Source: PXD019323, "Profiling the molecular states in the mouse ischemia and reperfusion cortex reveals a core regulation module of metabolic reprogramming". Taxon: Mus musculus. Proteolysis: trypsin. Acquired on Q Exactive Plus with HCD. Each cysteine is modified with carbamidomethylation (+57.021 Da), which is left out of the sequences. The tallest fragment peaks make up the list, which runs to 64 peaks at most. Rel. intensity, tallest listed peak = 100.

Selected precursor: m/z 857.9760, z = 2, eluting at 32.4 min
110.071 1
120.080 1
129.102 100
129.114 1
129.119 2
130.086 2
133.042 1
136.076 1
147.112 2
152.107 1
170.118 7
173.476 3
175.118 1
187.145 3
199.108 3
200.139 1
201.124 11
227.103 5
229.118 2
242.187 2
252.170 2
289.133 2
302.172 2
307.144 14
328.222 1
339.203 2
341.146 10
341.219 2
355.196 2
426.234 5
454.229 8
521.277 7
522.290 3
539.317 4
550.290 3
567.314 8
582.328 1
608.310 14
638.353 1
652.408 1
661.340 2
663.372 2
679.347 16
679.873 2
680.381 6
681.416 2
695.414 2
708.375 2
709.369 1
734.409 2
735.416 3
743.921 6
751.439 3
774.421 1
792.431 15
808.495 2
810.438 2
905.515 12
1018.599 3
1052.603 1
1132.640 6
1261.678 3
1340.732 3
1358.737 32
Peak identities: 129.102 -> y1-H2O | 130.086 -> y1-NH3 | 133.042 -> Imm-C(cam) | 147.112 -> y1 | 199.108 -> int(PE-CO) | 201.124 -> a2 | 227.103 -> int(PE) | 229.118 -> b2 | 242.187 -> int(LK) | 289.133 -> y2-H2O | 302.172 -> int(SK(hib)) | 307.144 -> y2 | 339.203 -> b3-H2O | 341.146 -> int(PEN) | 341.219 -> int(NLL) | 355.196 -> int(KPE) | 454.229 -> int(PENL) | 521.277 -> y3 | 567.314 -> int(PENLL) | 608.310 -> y4 | 661.340 -> y5-H2O | 679.347 -> y5 | 679.873 -> y11++ | 743.921 -> y12++ | 774.421 -> y6-H2O | 792.431 -> y6 | 810.438 -> b7 | 905.515 -> y7 | 1018.599 -> y8 | 1132.640 -> y9 | 1261.678 -> y10 | 1340.732 -> y11-H2O | 1358.737 -> y11
Call: DLKPENLLLASK(hib)CK, probability 90%
Formula: C75H131N19O24S | Theoretical neutral mass: 1713.9335 Da | Precursor mass error: +2.3 ppm | Bond coverage: 12 of 13 | Neutral mass: 1713.937 Da | Residues the ladder does not order: D1-L2